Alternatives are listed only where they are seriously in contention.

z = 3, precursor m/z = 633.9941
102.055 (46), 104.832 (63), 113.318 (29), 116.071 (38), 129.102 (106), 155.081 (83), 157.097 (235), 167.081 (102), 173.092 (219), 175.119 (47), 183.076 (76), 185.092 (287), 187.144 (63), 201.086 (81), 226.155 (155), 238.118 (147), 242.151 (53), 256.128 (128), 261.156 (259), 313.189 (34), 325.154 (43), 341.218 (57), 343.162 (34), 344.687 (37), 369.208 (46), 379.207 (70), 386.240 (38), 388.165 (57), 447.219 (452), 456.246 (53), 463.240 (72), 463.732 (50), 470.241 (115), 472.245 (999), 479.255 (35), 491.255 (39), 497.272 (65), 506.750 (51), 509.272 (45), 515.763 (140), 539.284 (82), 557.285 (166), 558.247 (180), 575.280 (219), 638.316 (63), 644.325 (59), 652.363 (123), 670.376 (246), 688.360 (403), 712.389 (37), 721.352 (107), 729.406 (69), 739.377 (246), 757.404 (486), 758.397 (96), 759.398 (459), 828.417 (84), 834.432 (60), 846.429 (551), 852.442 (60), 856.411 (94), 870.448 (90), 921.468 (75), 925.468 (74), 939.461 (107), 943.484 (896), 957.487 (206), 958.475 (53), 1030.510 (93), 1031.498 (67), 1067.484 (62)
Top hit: EAPKTETLSPSALQGEGGK
Estimated confidence: 99%
Alternatives: -
Mods: none
Formula: C80H134N22O31
Precursor error: +1.0 ppm
Matched intensity: 74%
Source protein: Phosphoglycerate kinase (AXG93_1543s1030, A0A176VXE6)
Species: Marchantia polymorpha
Measured neutral mass: 1898.960 Da
Order not shown by the fragments: E1-A2, P3-L8, G15-E16, G17-K19
Fragment matches: 261.156 y3, 447.219 y5, 575.280 y6, 688.360 y7, 344.687 y7++, 759.398 y8, 846.429 y9, 943.484 y10, 472.245 y10++, 1030.510 y11, 515.763 y11++, 201.086 b2, 870.448 b8, 957.487 b9, 479.255 b9++, 129.102 y1-H2O, 558.247 y6-NH3, 828.417 y9-H2O, 925.468 y10-H2O, 463.240 y10-H2O++, 463.732 y10-NH3++, 506.750 y11-H2O++, 183.076 b2-H2O, 509.272 b5-H2O, 638.316 b6-H2O, 852.442 b8-H2O, 470.241 b9-H2O++, 102.055 a1, 173.092 a2, 157.097 int SP-CO, 167.081 int SP-H2O, 185.092 int SP, 226.155 int PK, 238.118 int PSA-H2O, 242.151 int LQ, 256.128 int PSA, 313.189 int ALQ, 343.162 int SPSA, 456.246 int PKTE, 497.272 int PSALQ, 670.376 int PKTETL

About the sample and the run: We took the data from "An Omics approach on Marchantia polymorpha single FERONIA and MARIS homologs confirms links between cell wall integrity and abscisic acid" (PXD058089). Organism: Marchantia polymorpha. Sample details: run type: fraction series; material: thallus with rhizoids; pooled conditions: Tak-1, Tak-2, Mpfer-1, Mpmri-1; extract: strong cation exchange fractionation; fraction: SCX fraction 5. Peptides were generated by digestion with trypsin. Acquired on Q Exactive Plus with HCD.